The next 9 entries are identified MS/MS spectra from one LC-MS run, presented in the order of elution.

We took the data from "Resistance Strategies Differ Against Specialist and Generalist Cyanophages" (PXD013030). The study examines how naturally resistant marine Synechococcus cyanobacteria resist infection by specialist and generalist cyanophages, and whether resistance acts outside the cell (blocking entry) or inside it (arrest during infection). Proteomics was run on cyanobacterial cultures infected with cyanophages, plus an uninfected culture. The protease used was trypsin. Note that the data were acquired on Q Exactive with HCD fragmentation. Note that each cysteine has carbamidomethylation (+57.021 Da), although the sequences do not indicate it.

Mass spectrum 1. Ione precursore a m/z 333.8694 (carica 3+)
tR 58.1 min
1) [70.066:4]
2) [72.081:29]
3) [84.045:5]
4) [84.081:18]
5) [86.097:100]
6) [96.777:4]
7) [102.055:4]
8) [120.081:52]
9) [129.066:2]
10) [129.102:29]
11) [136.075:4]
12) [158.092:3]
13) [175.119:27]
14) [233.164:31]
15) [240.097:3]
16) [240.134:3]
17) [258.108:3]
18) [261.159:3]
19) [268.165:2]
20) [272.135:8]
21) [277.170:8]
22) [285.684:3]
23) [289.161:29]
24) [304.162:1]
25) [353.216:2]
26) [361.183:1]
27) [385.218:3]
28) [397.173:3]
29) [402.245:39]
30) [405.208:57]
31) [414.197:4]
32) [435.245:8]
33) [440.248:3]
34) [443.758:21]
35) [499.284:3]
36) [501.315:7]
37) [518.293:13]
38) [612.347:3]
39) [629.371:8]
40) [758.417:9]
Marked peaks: y1 +R 175.119, y2 +N 289.161, y3 +L 402.245, y4 +V 501.315, y5 +Q 629.371, y6 +E 758.417, y7++ +K 443.758, b4 499.284, y1-NH3 158.092, y2-NH3 272.135, y3-NH3 385.218, y5-NH3 612.347, y7-NH3++ 435.245, b3-H2O 353.216, EQ-H2O internal 240.097, EQ internal 258.108, V immonium 72.081, E-H2O immonium 84.045, K-NH3 immonium 84.081, L/I immonium 86.097, E immonium 102.055
Peptide call: IKEQVLNR
Reliability: 0.99
Precursor error: -0.9 ppm | Share of listed intensity explained: 59% | Cleavages seen: 7 of 7

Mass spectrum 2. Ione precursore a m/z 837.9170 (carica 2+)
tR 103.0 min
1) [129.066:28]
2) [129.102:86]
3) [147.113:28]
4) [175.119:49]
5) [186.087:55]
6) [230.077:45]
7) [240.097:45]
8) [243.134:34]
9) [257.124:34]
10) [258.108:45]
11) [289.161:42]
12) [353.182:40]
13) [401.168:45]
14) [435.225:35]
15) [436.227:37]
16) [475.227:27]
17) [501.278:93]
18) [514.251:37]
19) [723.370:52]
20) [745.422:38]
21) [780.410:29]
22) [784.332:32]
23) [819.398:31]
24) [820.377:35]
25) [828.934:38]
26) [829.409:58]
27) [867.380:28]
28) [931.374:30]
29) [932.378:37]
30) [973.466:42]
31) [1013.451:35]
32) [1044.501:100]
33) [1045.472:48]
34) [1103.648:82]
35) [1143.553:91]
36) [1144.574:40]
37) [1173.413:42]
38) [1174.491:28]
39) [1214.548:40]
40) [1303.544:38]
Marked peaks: y1 +R 175.119, y10 973.466, y11 +A 1044.501, y16++ 780.410, b4-H2O 401.168, b5-H2O 514.251, parent-NH3++ 829.409, AEG-H2O internal 240.097, AEG internal 258.108
Peptide call: DTTTIVAEGNEAAVGAR
Reliability: 0.85
Not ruled out: something else, probability 0.15
Precursor error: -1.5 ppm | Share of listed intensity explained: 25% | Cleavages seen: 4 of 16

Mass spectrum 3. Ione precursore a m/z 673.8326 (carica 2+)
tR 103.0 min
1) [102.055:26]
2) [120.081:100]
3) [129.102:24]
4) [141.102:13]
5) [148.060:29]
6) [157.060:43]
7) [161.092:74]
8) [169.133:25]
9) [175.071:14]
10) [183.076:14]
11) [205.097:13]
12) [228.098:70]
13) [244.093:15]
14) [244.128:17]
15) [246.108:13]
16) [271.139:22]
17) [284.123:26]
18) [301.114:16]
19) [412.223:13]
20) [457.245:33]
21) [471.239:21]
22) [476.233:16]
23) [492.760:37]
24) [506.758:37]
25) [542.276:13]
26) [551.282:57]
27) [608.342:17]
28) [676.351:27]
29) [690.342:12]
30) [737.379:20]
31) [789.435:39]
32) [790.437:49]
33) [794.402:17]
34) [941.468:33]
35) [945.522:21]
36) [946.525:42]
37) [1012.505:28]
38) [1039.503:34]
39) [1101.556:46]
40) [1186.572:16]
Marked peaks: y2 +AA 161.092, y7 690.342, y11 1101.556, y11++ 551.282, b2 +SS 175.071, b3 +A 246.108, b11 1039.503, b12 +F 1186.572, y11-H2O++ 542.276, b2-H2O 157.060, b3-H2O 228.098, GF internal 205.097, DK internal 244.128, PAD internal 284.123, PADKPV internal 608.342, E immonium 102.055, F immonium 120.081
Peptide call: SSAPADKPVEGFAA
Reliability: 0.90
Precursor error: -0.6 ppm | Share of listed intensity explained: 50% | Cleavages seen: 5 of 13

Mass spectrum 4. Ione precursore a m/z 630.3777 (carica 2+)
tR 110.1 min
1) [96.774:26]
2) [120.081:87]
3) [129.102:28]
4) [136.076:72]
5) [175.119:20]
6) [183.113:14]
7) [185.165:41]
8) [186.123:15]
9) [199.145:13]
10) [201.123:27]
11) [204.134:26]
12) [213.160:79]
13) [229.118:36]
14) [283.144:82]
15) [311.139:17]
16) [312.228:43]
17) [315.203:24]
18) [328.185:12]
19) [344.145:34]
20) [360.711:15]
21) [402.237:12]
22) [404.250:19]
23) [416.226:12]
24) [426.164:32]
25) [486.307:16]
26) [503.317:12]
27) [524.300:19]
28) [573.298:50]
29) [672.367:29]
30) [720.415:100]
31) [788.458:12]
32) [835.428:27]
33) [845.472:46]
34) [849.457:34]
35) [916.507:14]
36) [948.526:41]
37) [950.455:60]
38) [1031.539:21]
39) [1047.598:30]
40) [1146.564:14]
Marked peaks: y1 +R 175.119, y4 +PTL 486.307, y6 +PH 720.415, y6++ 360.711, y7 +E 849.457, y8 +V 948.526, y9 +V 1047.598, y9++ 524.300, b2 +VL 213.160, b3 +V 312.228, y7-H2O++ 416.226, a2 185.165, VVE internal 328.185
Peptide call: VLVVEPHPTLR
Reliability: 0.99
Precursor error: +0.9 ppm | Share of listed intensity explained: 35% | Cleavages seen: 6 of 10

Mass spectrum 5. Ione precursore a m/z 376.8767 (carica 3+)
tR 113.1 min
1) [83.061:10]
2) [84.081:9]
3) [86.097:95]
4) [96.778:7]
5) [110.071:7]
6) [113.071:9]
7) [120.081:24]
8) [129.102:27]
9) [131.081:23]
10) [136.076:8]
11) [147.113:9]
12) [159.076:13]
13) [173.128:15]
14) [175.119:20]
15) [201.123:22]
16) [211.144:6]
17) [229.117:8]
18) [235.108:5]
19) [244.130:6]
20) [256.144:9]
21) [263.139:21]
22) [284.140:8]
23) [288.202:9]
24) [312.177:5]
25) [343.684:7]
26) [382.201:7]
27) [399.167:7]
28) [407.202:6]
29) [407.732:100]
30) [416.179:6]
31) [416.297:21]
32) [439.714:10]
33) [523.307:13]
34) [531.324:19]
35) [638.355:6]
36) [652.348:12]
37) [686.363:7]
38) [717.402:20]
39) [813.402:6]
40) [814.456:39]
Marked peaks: y1 +K 147.113, y3 +LR 416.297, y4 +D 531.324, y5 +W 717.402, y6 +P 814.456, y6++ 407.732, b2 +AS 159.076, y1-H2O 129.102, a2 131.081, DL-CO internal 201.123, DL internal 229.117, SGV internal 244.130, PW-CO internal 256.144, PW internal 284.140, PWD internal 399.167, K-NH3 immonium 84.081, L/I immonium 86.097
Peptide call: ASGVPWDLRK
Reliability: 0.99
Precursor error: -0.4 ppm | Share of listed intensity explained: 66% | Cleavages seen: 6 of 9

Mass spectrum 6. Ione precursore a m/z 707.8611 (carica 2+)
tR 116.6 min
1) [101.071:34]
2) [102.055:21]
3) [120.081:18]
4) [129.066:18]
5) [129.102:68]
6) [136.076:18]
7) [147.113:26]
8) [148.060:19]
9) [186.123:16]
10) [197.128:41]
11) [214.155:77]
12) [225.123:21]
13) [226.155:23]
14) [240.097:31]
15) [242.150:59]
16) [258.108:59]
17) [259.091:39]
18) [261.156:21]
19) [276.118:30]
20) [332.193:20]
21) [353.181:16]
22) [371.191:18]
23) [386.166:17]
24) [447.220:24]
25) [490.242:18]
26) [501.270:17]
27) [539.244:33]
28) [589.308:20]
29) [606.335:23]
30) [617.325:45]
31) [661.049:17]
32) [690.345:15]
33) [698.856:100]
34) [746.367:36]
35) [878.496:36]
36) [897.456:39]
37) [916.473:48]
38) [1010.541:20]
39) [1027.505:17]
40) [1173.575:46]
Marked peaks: y1 +K 147.113, y2 +N 261.156, y3 +A 332.193, y4 +D 447.220, y6 +GL 617.325, y7 +E 746.367, y9 +GL 916.473, y11 +EQ 1173.575, b2 +QI 242.150, b3 +E 371.191, y1-H2O 129.102, y10-NH3 1027.505, b2-NH3 225.123, b3-H2O 353.181, b5-NH3 539.244, a1 101.071, a2 214.155, parent-H2O++ 698.856, EQ-H2O internal 240.097, EQ internal 258.108, E immonium 102.055
Peptide call: QIEQGLEGLDANK
Reliability: 0.99
Precursor error: -1.6 ppm | Share of listed intensity explained: 65% | Cleavages seen: 9 of 12

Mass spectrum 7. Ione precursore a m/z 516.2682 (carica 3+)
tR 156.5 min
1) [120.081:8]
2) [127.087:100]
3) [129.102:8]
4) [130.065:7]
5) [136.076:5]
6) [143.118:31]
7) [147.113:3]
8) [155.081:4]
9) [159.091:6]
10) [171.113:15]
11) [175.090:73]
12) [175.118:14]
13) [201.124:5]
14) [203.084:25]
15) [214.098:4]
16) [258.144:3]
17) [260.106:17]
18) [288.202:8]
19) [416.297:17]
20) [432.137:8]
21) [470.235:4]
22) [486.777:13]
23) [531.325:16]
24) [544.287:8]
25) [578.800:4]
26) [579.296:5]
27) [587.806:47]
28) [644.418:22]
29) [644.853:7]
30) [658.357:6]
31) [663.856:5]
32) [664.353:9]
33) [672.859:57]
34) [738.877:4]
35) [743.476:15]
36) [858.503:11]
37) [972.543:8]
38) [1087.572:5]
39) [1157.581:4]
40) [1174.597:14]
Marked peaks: y1 +R 175.118, y2 +L 288.202, y3 +K 416.297, y4 +D 531.325, y6 +VL 743.476, y7 +D 858.503, y8 +N 972.543, y8++ 486.777, y9 +D 1087.572, y9++ 544.287, y10 +S 1174.597, y10++ 587.806, y12++ +GL 672.859, b2 +AM 203.084, b3 +G 260.106, y10-NH3 1157.581, y10-H2O++ 578.800, y10-NH3++ 579.296, y12-H2O++ 663.856, a2 175.090, GL-CO internal 143.118, GL internal 171.113, LS internal 201.124, GLS internal 258.144, SDND internal 432.137
Peptide call: AMGLSDNDVLDKLR
Reliability: 0.99
Precursor error: +0.4 ppm | Share of listed intensity explained: 69% | Cleavages seen: 11 of 13

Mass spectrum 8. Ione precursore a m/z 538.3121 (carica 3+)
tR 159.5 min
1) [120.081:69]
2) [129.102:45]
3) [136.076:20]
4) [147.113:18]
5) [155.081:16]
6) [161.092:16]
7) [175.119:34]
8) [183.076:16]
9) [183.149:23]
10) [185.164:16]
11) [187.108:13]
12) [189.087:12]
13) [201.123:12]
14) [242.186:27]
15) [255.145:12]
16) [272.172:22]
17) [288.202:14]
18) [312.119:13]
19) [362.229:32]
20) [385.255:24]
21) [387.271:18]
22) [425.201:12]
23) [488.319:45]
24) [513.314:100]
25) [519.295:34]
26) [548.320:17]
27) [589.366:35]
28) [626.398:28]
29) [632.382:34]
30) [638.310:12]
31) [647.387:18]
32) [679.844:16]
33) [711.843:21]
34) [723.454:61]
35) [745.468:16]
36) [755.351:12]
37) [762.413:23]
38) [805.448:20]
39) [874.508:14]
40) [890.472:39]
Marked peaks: y1 +R 175.119, y2 +P 272.172, y3 +L 385.255, y4 +Q 513.314, y5 +L 626.398, y6 +P 723.454, y6++ 362.229, b5 548.320, b6 +V 647.387, b7 +D 762.413, b8 +Q 890.472, y2-NH3 255.145
Peptide call: SPLHLVDQPLQLPR
Reliability: 0.99
Precursor error: +3.0 ppm | Share of listed intensity explained: 40% | Cleavages seen: 9 of 13

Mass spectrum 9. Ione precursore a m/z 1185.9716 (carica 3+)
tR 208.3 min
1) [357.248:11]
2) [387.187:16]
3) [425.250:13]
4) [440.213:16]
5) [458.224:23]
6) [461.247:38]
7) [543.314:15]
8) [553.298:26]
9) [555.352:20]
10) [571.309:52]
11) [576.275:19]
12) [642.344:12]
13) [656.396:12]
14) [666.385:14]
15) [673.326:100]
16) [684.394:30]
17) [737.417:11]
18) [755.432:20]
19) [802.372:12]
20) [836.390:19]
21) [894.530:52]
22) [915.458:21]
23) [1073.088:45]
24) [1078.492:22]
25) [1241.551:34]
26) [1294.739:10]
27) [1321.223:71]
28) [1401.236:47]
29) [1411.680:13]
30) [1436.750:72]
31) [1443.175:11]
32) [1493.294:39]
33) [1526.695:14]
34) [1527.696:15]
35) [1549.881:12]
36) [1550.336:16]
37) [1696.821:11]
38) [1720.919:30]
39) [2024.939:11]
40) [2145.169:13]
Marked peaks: y3 +PLK 357.248, y5 +PT 555.352, y8 +PIE 894.530, y12 1294.739, y16 1720.919, y20 2145.169, y20++ 1073.088, y25++ 1321.223, y26++ +C 1401.236, y28++ +IA 1493.294, b4 387.187, b5 +A 458.224, b6 +L 571.309, b7 +I 684.394, b8 +A 755.432, b9 +C 915.458, b28++ 1436.750, b5-H2O 440.213, b6-H2O 553.298, b7-H2O 666.385, b8-H2O 737.417, a6 543.314, a7 656.396, PAQK internal 425.250
Peptide call: TGLDALIACPANTLPAQKPEAEGMVIPIEPTPLK
Reliability: 0.90
Precursor error: +5.7 ppm | Share of listed intensity explained: 65% | Cleavages seen: 13 of 33